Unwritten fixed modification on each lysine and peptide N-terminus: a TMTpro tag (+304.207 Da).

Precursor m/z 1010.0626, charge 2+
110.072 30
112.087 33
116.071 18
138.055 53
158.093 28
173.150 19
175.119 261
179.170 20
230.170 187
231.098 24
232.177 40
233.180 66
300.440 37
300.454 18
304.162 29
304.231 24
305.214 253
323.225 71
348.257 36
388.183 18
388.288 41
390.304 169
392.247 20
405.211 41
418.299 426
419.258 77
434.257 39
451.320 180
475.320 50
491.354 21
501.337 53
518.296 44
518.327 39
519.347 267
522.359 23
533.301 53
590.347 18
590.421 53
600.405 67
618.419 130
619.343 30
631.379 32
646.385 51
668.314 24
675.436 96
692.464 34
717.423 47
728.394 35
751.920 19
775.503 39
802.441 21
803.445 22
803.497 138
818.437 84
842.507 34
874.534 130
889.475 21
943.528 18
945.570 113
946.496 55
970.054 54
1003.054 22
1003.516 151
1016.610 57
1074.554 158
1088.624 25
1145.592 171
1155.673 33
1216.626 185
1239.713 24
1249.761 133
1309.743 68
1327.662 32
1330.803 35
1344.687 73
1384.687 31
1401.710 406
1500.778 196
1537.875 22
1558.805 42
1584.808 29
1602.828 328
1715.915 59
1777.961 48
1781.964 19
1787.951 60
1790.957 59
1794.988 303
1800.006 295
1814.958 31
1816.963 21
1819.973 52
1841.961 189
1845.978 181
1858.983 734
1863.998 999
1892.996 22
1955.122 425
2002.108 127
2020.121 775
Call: LTVGQAAAGGSGNLLTER [almost certain]
Formula: C79[13C]7H148N24[15N]2O29; Monoisotopic mass: 2018.1081 Da; Precursor mass error: +1.3 ppm; Bond coverage: 16 of 17; Protein match: Plakophilin-2 (PKP2, Q99959); Protein positions: 319-336; Neutral mass: 2018.111 Da; Peptide ends: one end was not made by the enzyme
Fragment annotation: Imm-R-NH3 112.087, y1-NH3 158.093, y1 175.119, y2 304.162, whole tag 305.214, y3-NH3 388.183, a1 390.304, y3 405.211, b1 418.299, a2 491.354, b2-H2O 501.337, y4 518.296, b2 519.347, a3 590.421, b3-H2O 600.405, b3 618.419, y5 631.379, b4 675.436, y6-NH3 728.394, a5 775.503, y7 802.441, y7 isotope 803.445, b5 803.497, b6 874.534, y8 889.475, b7 945.570, y9 946.496, y10 1003.516, b8 1016.610, y11 1074.554, y12 1145.592, y13 1216.626, y14-NH3 1327.662, y14 1344.687, y15-NH3 1384.687, y15 1401.710, y16 1500.778, y17-NH3 1584.808

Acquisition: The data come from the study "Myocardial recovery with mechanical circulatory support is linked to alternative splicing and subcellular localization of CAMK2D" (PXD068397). The biological material was derived from Homo sapiens. The protease here was trypsin. Analysis was carried out on Q Exactive HF-X. Peaks come from MaxQuant's processed lists, in which most multiply charged fragments are given as 1+.